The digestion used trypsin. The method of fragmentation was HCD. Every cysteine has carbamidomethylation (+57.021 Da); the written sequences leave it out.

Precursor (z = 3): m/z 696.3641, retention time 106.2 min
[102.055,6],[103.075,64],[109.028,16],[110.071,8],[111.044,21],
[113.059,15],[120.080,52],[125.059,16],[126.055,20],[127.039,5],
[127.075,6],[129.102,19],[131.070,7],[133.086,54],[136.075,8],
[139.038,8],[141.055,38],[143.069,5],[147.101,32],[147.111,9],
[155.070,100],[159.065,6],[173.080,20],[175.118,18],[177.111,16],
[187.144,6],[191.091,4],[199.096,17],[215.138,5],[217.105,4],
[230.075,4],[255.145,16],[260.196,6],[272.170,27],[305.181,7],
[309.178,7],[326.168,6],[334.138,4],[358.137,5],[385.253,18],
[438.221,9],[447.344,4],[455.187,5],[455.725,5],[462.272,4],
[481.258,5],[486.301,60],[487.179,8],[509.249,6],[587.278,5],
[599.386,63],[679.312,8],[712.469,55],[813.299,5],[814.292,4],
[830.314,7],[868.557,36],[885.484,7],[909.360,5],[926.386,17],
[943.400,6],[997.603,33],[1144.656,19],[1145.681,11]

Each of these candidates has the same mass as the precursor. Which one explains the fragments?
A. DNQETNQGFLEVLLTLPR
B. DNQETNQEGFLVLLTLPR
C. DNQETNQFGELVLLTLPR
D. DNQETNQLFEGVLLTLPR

D, peptide DNQETNQLFEGVLLTLPR. The matched b and y ions number 10 for A, 10 for B, 10 for C and 14 for D.

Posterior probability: 0.99
Peaks accounted for: [(102.06, "immonium E"), (120.08, "immonium F"), (175.12, "y1"), (187.14, "internal LT-CO"), (215.14, "internal LT"), (230.08, "b2"), (255.15, "y2-NH3"), (272.17, "y2"), (334.14, "internal FEG"), (358.14, "b3"), (385.25, "y3"), (486.30, "y4"), (487.18, "b4"), (599.39, "y5"), (712.47, "y6"), (813.30, "b7-NH3"), (830.31, "b7"), (868.56, "y8"), (926.39, "b8-NH3"), (943.40, "b8"), (997.60, "y9"), (1144.66, "y10")]